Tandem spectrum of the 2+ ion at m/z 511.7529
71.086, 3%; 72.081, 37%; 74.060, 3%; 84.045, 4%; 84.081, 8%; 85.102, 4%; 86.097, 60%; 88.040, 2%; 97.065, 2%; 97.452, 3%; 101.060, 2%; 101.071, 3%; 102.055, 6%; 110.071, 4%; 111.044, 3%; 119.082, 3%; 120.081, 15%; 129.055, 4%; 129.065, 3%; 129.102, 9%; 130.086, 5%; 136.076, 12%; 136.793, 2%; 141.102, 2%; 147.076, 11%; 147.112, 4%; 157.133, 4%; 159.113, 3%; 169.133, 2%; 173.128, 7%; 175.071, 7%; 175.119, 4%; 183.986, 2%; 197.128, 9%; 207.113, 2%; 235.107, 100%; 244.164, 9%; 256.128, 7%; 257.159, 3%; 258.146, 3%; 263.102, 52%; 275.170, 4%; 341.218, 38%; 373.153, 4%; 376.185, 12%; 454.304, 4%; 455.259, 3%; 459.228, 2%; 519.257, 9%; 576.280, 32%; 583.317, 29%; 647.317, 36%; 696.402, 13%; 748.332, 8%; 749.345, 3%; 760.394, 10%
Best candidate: DFLAGPM[+15.9949]QK
Estimated confidence: 99%
Alternatives: none
Calculated mass: 1021.4903 Da
Explained intensity: 68%
Bond coverage: 6 of 8
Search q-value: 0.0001
Organism: Chlamydomonas reinhardtii
Order taken from the database: D1-F2, P6-M7
Assignments:
71.086, 3% = ?; 72.081, 37% = ?; 74.060, 3% = ?; 84.045, 4% = imm(Q-17); 84.081, 8% = imm(K-17); 85.102, 4% = ?; 86.097, 60% = imm(L/I); 88.040, 2% = a1; 97.065, 2% = ?; 97.452, 3% = ?; 101.060, 2% = ?; 101.071, 3% = imm(Q); 102.055, 6% = ?; 110.071, 4% = ?; 111.044, 3% = ?; 119.082, 3% = ?; 120.081, 15% = imm(F); 129.055, 4% = ?; 129.065, 3% = int AG; 129.102, 9% = y1-18; 130.086, 5% = y1-17; 136.076, 12% = ?; 136.793, 2% = ?; 141.102, 2% = ?; 147.076, 11% = ?; 147.112, 4% = y1; 157.133, 4% = ?; 159.113, 3% = ?; 169.133, 2% = ?; 173.128, 7% = ?; 175.071, 7% = ?; 175.119, 4% = ?; 183.986, 2% = ?; 197.128, 9% = ?; 207.113, 2% = ?; 235.107, 100% = a2; 244.164, 9% = ?; 256.128, 7% = ?; 257.159, 3% = y2-18; 258.146, 3% = y2-17; 263.102, 52% = b2; 275.170, 4% = y2; 341.218, 38% = ?; 373.153, 4% = int PM[+15.9949]Q; 376.185, 12% = b3; 454.304, 4% = ?; 455.259, 3% = y4-64; 459.228, 2% = ?; 519.257, 9% = y4; 576.280, 32% = y5; 583.317, 29% = y6-64; 647.317, 36% = y6; 696.402, 13% = y7-64; 748.332, 8% = b7; 749.345, 3% = ?; 760.394, 10% = y7

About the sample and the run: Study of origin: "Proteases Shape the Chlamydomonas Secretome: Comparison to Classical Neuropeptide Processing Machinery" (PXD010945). Sampled organism(s): Chlamydomonas reinhardtii. Sample conditions: material: soluble secretome of mating gametes; extract: SDS-PAGE gel slice, tryptic digest. Digestion: trypsin. The measurements were made on Orbitrap Fusion.